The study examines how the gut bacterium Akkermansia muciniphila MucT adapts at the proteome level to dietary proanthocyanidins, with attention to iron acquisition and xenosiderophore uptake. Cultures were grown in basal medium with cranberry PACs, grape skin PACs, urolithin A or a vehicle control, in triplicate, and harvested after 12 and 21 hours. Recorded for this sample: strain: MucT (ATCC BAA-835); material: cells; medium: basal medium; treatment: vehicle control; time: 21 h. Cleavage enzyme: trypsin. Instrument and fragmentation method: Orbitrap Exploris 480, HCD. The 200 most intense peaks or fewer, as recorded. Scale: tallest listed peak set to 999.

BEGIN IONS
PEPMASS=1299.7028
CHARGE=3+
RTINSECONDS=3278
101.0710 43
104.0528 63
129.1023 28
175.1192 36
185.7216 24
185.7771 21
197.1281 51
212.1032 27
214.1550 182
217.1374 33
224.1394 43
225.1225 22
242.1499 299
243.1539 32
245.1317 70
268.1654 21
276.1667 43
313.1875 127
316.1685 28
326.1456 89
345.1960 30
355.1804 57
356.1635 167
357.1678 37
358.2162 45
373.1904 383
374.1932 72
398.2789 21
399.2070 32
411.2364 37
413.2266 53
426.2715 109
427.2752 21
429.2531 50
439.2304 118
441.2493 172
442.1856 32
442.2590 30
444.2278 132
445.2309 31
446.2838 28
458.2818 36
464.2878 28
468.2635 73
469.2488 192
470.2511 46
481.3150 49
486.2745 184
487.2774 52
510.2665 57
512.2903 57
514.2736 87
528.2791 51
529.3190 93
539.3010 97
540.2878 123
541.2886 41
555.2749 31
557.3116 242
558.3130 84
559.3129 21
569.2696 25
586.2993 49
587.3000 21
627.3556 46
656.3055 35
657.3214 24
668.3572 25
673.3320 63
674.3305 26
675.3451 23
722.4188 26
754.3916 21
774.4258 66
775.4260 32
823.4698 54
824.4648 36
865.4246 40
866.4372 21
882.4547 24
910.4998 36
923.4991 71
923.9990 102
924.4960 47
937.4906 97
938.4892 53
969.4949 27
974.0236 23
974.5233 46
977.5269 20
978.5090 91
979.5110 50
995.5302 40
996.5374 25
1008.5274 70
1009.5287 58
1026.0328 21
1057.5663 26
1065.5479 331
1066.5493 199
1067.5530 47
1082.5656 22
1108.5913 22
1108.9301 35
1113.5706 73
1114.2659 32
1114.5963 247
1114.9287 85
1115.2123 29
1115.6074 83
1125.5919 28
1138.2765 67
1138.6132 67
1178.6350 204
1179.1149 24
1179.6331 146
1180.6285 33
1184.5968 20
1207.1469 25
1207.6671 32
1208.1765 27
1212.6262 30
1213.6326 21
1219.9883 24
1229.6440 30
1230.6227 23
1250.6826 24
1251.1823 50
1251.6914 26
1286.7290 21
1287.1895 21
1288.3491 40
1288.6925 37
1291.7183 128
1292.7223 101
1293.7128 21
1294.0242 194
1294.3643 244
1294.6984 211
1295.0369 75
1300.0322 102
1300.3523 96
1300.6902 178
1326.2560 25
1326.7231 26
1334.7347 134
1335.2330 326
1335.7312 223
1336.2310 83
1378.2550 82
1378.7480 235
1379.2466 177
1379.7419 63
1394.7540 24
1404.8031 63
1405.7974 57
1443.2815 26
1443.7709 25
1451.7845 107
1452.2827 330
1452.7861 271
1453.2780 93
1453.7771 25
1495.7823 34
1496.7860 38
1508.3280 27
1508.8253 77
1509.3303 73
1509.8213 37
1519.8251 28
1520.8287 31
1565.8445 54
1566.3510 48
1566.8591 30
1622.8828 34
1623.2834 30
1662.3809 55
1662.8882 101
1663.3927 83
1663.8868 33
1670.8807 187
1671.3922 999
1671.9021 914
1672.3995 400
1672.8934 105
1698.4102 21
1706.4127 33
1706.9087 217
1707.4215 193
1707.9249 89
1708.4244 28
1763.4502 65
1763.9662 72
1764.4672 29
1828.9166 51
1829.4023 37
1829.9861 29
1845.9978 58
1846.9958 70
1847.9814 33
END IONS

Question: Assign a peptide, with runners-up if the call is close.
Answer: QLMLAPNNIFSPASGKPIATPTQDIILGAYFLTHTR (99%)

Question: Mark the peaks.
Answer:
101.0710	a1
104.0528	immonium M
175.1192	y1
212.1032	int PN
214.1550	a2
217.1374	int LM-28
224.1394	b2-18
225.1225	b2-17
242.1499	b2
243.1539	b2+i
245.1317	int LM
276.1667	y2
316.1685	int MLA
326.1456	int PNN
345.1960	a3
355.1804	b3-18
356.1635	b3-17
357.1678	b3-17+i
358.2162	int LML
373.1904	b3
374.1932	b3+i
413.2266	y3
429.2531	int LMLA
439.2304	int PNNI
441.2493	int PASGK
458.2818	a4
468.2635	b4-18
469.2488	y7(2+)
486.2745	b4
487.2774	b4+i
514.2736	y4
529.3190	a5
539.3010	b5-18
540.2878	b5-17
541.2886	b5-17+i
555.2749	int PTQDI
557.3116	b5
558.3130	b5+i
559.3129	b5+2i
586.2993	int PNNIF
587.3000	int PNNIF+i
627.3556	y5
668.3572	int PTQDII
673.3320	int PNNIFS
674.3305	int PNNIFS+i
774.4258	y6
775.4260	y6+i
865.4246	b8-17
882.4547	b8
923.4991	y16(2+)
923.9990	y16(2+)+i
924.4960	y16(2+)+2i
937.4906	y7
938.4892	y7+i
974.0236	y17(2+)
974.5233	y17(2+)+i
977.5269	b9-18
978.5090	b9-17
979.5110	b9-17+i
995.5302	b9
996.5374	b9+i
1008.5274	y8
1009.5287	y8+i
1057.5663	y19-17(2+)
1065.5479	y9
1066.5493	y9+i
1067.5530	y9+2i
1125.5919	b22(2+)
1178.6350	y10
1179.6331	y10+i
1180.6285	y10+2i
1229.6440	b11
1250.6826	y23(2+)
1251.1823	y23(2+)+i
1251.6914	y23(2+)+2i
1291.7183	y11
1292.7223	y11+i
1294.0242	precursor-17(3+)
1294.3643	precursor-17(3+)+i
1294.6984	precursor-17(3+)+2i
1295.0369	precursor-17(3+)+3i
1334.7347	y25(2+)
1335.2330	y25(2+)+i
1335.7312	y25(2+)+2i
1336.2310	y25(2+)+3i
1378.2550	y26(2+)
1378.7480	y26(2+)+i
1379.2466	y26(2+)+2i
1379.7419	y26(2+)+3i
1404.8031	y12
1405.7974	y12+i
1451.7845	y27(2+)
1452.2827	y27(2+)+i
1452.7861	y27(2+)+2i
1453.2780	y27(2+)+3i
1508.3280	y28(2+)
1508.8253	y28(2+)+i
1509.3303	y28(2+)+2i
1509.8213	y28(2+)+3i
1519.8251	y13
1520.8287	y13+i
1662.3809	y31-17(2+)
1662.8882	y31-17(2+)+i
1663.3927	y31-17(2+)+2i
1663.8868	y31-17(2+)+3i
1670.8807	y31(2+)
1706.4127	y32(2+)
1845.9978	y16
1846.9958	y16+i

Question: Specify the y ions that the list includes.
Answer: y1, y2, y3, y4, y5, y6, y7, y8, y9, y10, y11, y12, y13, y16, y17, y23, y25, y26, y27, y28, y31 and y32.

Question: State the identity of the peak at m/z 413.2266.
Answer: The peak at m/z 413.2266 is y3: the last 3 residues (HTR), charge 1+.

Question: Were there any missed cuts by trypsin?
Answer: Zero.

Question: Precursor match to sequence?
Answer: Expected m/z 1299.6959; deviation +5.3 ppm.